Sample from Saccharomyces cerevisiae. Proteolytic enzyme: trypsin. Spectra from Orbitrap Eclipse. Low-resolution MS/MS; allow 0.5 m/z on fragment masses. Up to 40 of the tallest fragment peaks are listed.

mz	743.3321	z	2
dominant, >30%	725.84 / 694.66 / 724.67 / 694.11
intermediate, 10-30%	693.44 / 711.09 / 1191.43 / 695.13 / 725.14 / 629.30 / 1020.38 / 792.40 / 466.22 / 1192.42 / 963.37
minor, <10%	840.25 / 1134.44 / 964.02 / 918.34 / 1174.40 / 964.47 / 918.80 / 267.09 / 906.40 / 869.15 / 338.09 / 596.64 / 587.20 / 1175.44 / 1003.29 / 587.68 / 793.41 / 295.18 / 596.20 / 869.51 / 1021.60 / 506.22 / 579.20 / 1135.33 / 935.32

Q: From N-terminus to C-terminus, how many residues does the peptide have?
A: A total of 12 residues.

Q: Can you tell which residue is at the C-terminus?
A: R = arginine.

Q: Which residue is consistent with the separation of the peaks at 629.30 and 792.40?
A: Here the gap is 163.10, a match for tyrosine (Y) with its residue mass of 163.06.

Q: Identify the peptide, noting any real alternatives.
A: FFGNGGNYYQYR
Match confidence: 0.99
Could also be: n/a

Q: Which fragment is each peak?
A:
694.11: b_7
1191.43: y_10
629.30: y_4
1020.38: y_8 or b_9
792.40: y_5
466.22: y_3 or b_4
1192.42: y_10 iso1
963.37: y_7
840.25: b_8-NH3
1134.44: y_9
1174.40: y_10-NH3
267.09: a_2
906.40: y_6
338.09: y_2
1175.44: y_10-NH3 iso1
793.41: y_5 iso1
295.18: b_2
596.20: y_10++
506.22: b_5-NH3
1135.33: y_9 iso1

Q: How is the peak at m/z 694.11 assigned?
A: m/z 694.11 is identified as b_7, representing the first 7 residues (FFGNGGN), charge 1+.

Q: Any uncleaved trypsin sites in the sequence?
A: Count: 0.

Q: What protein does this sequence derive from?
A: mRNA-binding protein PUF3 (PUF3, Q07807), residues 100 to 111.

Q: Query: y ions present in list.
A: y2, y4, y5, y6, y7, y9 and y10.